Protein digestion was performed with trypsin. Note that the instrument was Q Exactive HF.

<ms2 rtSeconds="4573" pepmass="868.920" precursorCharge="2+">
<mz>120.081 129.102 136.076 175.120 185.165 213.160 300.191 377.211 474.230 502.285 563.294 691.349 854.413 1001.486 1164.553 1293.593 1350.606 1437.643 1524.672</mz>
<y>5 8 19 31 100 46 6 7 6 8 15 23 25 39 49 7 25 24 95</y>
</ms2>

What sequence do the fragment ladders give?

Precursor m/z 868.920, charge 2+, neutral mass 1735.825 Da.

y ladder as read from the C-terminus, with water plus a proton (19.018) as the base:
y1 175.120: +156.102 = R
y3 377.211: +202.091 = a gap, perhaps A + M, or T + T
y4 563.294: +186.083 = W
y5 691.349: +128.055 = Q
y6 854.413: +163.064 = Y
y7 1001.486: +147.073 = F
y8 1164.553: +163.067 = Y
y9 1293.593: +129.040 = E
y10 1350.606: +57.013 = G
y11 1437.643: +87.037 = S
y12 1524.672: +87.029 = S
From the last y ion to the intact peptide (MH+): 212.16 = a gap, perhaps L/I + V

The b series is read from the N-terminus and starts from a proton (1.007):
b2 213.160: +212.153 = a gap, perhaps L/I + V
b3 300.191: +87.031 = S

Sequence with mass gaps: [212.153 Da]SSGEYFYQW[202.091 Da]R.

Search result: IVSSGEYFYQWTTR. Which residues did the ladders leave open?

- IV: calculated 212.152, observed 212.153
- TT: calculated 202.095, observed 202.091
Calculated mass 1735.821 Da; observed 1735.825 Da.

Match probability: 99%
Fragment annotation: imm(F) = 120.08, imm(Y) = 136.08, y1 = 175.12, a2 = 185.17, b2 = 213.16, b3 = 300.19, y3 = 377.21, y4 = 563.29, y5 = 691.35, y6 = 854.41, y7 = 1001.49, y8 = 1164.55, y9 = 1293.59, y10 = 1350.61, y11 = 1437.64, y12 = 1524.67